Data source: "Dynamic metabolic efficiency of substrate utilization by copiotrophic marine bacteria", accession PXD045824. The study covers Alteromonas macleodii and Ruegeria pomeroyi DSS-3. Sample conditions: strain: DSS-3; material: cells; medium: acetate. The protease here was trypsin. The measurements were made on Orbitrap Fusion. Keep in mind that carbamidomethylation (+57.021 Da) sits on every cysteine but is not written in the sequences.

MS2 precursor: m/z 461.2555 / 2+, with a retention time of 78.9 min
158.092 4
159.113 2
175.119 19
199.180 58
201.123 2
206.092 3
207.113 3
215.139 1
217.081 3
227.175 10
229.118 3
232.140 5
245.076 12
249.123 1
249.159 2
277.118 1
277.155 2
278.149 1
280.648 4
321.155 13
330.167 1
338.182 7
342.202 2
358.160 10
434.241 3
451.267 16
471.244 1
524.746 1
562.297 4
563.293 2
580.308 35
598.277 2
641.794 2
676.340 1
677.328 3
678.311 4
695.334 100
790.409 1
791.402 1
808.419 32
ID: LLDELYR 0.99
Modifications: none | Calculated monoisotopic mass: 920.4967 Da | Matched intensity: 92% | Bond coverage: 6 of 6 | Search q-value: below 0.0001 | Source protein: Acetyl-coenzyme A carboxylase carboxyl transferase subunit alpha (accA, Q5LME7) | Protein's organism: Ruegeria pomeroyi | Measured neutral mass: 920.496 Da | Stretches of unproven order: none
Peak identities:
- 695.33: y5
- 199.18: a2
- 580.31: y4
- 808.42: y6
- 175.12: y1
- 451.27: y3
- 321.16: y2-NH3
- 245.08: internal DE
- 358.16: internal LDE
- 227.18: b2
- 338.18: y2
- 678.31: y5-NH3
- 158.09: y1-NH3
- 562.30: y4-H2O
- 434.24: y3-NH3
- 229.12: internal LD
- 677.33: y5-H2O
- 217.08: internal DE-CO
- 249.16: internal LY-CO
- 342.20: b3
- 201.12: internal LD-CO
- 277.16: internal LY
- 790.41: y6-H2O
- 471.24: b4